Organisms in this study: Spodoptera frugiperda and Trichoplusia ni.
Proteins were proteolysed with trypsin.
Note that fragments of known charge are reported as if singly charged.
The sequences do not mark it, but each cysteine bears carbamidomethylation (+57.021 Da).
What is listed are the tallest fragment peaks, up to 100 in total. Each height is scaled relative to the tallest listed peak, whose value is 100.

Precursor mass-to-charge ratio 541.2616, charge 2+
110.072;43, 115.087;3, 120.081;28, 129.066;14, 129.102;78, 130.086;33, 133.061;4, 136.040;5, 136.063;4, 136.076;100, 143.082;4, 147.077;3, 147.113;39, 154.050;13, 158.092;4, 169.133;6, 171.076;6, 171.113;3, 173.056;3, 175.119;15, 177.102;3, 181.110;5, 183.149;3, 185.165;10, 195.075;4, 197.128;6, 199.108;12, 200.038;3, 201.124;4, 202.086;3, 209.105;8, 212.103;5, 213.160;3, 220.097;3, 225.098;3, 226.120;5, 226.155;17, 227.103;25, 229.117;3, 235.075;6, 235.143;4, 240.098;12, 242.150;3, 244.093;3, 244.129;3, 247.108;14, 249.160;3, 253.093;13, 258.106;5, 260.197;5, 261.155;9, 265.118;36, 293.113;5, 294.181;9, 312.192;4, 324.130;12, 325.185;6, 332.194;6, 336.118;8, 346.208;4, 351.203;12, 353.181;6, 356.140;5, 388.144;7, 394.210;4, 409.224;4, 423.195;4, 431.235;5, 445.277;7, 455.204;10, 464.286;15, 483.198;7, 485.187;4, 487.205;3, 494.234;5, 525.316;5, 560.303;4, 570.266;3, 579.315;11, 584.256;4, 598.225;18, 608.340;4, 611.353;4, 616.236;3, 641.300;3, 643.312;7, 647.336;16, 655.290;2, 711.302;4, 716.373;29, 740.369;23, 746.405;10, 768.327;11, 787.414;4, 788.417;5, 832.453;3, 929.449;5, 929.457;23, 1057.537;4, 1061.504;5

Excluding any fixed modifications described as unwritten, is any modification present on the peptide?
None to report.

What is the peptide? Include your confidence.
{"DGYVSGNEIK": 0.98}

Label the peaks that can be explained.
| m/z | ion |
|---|---|
| 147.113 | y1 |
| 260.197 | y2 |
| 560.303 | y5 |
| 647.336 | y6 |
| 746.405 | y7 |
| 173.056 | b2 |
| 336.118 | b3 |
| 129.102 | y1-H2O |
| 130.086 | y1-NH3 |
| 226.120 | internal-VSG-H2O |
| 244.129 | internal-VSG |
| 388.144 | internal-SGNE |
| 136.076 | immonium Y |

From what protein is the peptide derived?
Epidermal growth factor receptor substrate 15-like 1 isoform X1 (LOC118265712, A0A9R0EUR6, Spodoptera frugiperda), residues 347 to 356 (shared; other genes: 1).

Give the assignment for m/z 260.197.
m/z 260.197 corresponds to y2, i.e. the last 2 residues (IK), charge 1+.

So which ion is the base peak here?
At m/z 136.076: immonium Y, corresponding to the immonium ion of tyrosine.